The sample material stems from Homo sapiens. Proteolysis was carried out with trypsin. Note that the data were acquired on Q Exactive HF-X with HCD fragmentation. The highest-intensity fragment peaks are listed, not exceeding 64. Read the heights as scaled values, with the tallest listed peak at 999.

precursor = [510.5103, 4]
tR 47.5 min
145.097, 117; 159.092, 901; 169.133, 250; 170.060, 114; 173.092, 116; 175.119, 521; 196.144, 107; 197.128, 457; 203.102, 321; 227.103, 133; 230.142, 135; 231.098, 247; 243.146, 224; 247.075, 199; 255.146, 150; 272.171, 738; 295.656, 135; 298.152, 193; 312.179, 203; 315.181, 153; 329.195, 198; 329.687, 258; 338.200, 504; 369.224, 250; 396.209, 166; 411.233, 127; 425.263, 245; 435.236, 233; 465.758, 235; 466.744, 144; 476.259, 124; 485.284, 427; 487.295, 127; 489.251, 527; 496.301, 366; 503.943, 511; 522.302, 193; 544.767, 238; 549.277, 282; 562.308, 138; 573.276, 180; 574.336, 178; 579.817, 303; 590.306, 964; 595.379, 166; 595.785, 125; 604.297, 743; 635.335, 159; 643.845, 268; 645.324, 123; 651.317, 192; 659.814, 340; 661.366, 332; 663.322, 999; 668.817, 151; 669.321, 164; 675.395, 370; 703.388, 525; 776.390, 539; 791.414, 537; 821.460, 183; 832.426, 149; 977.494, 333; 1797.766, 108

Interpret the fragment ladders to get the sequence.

The 4+ precursor ion, m/z 510.5103, has neutral mass 2038.012 Da.

Take water plus a proton (19.018) as the start and read the y series from the C-terminus:
y1 175.119: +156.101 = R
y2 272.171: +97.052 = P
y3 435.236: +163.065 = Y
y4 549.277: +114.041 = N
y5 663.322: +114.045 = N
y6 791.414: +128.092 = K
y7 977.494: +186.080 = W
Step from the final y ion to the whole peptide (MH+): 1061.53 = a gap, not read here

b series, read from the N-terminus, starting from a proton (1.007):
b2 173.092: +172.085 = a gap (could be A + T, in either order)
b3 329.195: +156.103 = R
b4 476.259: +147.064 = F
b5 590.306: +114.047 = N
b6 703.388: +113.082 = L/I
b7 832.426: +129.038 = E

Joining the ladders at b 832.426 and y 977.494: 230.11 = a gap (could be E + T, or M + V, in either order)

So far the sequence reads <gap 172.085>RFNLE<gap 230.11>WKNNYPR, with masses in place of the unread parts. L is written for L/I.

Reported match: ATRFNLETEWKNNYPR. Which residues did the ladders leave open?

172.085 = AT (calculated 172.085)
230.11 = TE (calculated 230.090)
Peptide mass: 2038.002 Da (calculated).

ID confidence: probable, 90%
Fragment ions:
145.097 → a2
159.092 → imm(W)
173.092 → b2
175.119 → y1
203.102 → int(ET-CO)
231.098 → int(ET)
243.146 → int(KN)
255.146 → y2-NH3
272.171 → y2
295.656 → b5²⁺
315.181 → int(WK)
329.195 → b3
396.209 → y6²⁺
435.236 → y3
476.259 → b4
489.251 → y7²⁺
544.767 → y8-H2O²⁺
549.277 → y4
562.308 → a5
573.276 → b5-NH3
590.306 → b5
595.785 → y9-NH3²⁺
604.297 → y9²⁺
659.814 → y10-H2O²⁺
663.322 → y5
668.817 → y10²⁺
669.321 → y10²⁺ iso1
675.395 → a6
703.388 → b6
791.414 → y6
832.426 → b7
977.494 → y7